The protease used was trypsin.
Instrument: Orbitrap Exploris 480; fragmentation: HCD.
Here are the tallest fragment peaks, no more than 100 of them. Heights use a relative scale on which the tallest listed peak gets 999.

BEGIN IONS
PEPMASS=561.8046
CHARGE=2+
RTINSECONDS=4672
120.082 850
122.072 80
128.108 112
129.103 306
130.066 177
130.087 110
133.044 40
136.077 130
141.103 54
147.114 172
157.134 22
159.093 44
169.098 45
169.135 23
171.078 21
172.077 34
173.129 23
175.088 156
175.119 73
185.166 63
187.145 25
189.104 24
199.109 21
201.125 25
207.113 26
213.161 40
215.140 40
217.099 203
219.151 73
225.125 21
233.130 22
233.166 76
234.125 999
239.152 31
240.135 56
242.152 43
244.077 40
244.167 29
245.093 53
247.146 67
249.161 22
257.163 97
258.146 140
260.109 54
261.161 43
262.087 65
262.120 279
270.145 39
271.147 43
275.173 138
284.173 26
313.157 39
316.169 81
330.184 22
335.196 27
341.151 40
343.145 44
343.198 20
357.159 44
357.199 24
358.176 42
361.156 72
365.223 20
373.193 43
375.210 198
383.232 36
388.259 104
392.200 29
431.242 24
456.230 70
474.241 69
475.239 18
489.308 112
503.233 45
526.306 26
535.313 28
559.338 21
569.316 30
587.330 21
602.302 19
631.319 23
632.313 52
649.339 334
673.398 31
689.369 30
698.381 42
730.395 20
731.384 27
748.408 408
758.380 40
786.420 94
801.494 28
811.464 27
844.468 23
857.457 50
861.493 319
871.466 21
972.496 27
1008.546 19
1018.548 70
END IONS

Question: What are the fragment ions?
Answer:
  234.13 a2
  120.08 immonium F
  748.41 y6
  649.34 y5
  861.49 y7
  129.10 y1-H2O
  262.12 b2
  375.21 b3
  147.11 y1
  258.15 y2-NH3
  275.17 y2
  489.31 y4
  130.09 y1-NH3
  388.26 y3
  257.16 y2-H2O
  316.17 y5-H2O^2+
  233.17 int FL-CO
  361.16 int VC[Carbamidomethyl]T
  474.24 int LVC[Carbamidomethyl]T
  262.09 int C[Carbamidomethyl]T
  185.17 int LV-CO
  260.11 int VC[Carbamidomethyl]
  245.09 b2-NH3
  632.31 y5-NH3
  503.23 int C[Carbamidomethyl]TLQ
  343.15 int VC[Carbamidomethyl]T-H2O
  242.15 int LQ
  373.19 int LVC[Carbamidomethyl]
  261.16 int FL
  358.18 b3-NH3
  133.04 immonium C(cam)
  215.14 int TL
  213.16 int LV
  244.08 int C[Carbamidomethyl]T-H2O
  731.38 y6-NH3
  187.15 int TL-CO
  431.24 y7^2+
  357.20 b3-H2O
  631.32 y5-H2O
  844.47 y7-NH3
  730.40 y6-H2O
  343.20 int TLQ

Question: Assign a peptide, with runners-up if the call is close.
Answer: NFLVC[Carbamidomethyl]TLQK - secure, 99%